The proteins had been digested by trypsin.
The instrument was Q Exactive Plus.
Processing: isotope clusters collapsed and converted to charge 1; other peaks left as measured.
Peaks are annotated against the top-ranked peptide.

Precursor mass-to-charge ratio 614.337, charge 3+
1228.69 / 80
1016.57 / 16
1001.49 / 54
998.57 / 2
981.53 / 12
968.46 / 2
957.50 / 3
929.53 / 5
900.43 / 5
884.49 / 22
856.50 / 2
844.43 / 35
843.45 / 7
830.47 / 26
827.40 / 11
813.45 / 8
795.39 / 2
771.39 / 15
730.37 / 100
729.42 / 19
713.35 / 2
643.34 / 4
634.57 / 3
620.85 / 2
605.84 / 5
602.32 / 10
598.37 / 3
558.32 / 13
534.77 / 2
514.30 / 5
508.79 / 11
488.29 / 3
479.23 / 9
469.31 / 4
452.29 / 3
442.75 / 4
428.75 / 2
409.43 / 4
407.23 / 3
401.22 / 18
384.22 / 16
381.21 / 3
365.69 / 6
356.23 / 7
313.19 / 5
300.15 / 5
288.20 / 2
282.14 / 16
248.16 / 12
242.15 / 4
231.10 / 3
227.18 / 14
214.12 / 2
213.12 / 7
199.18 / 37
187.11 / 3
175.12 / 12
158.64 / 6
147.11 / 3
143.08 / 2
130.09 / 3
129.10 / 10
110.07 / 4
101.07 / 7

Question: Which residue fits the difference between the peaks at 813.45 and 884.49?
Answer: The two peaks differ by 71.04; this matches alanine (A), residue mass 71.04.

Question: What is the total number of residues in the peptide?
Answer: Residue count: 16.

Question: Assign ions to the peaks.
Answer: 175.12 (y(1) +R) | 288.20 (y(2) +L) | 488.29 (y(4) +AE) | 602.32 (y(5) +N) | 844.43 (y(7) +NQ) | 957.50 (y(8) +L) | 598.37 (b(5)) | 813.45 (b(7) +SQ) | 407.23 (b(7)^2) | 884.49 (b(8) +A) | 442.75 (b(8)^2) | 713.35 (y(6)-17) | 827.40 (y(7)-17) | 856.50 (a(8)) | 101.07 (imm Q)

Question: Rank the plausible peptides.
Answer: LRQSLSQALNQNAELR
Match confidence: 0.99

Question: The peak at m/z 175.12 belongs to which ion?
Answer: What appears at m/z 175.12 is y(1), namely the last residue (R), charge 1+.

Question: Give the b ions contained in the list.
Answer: b5, b7 and b8.

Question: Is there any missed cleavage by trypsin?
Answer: After R2; 1 in total.

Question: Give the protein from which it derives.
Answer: Oxysterol-binding protein-related protein 6 (OSBPL6, Q9BZF3), residues 423 to 438.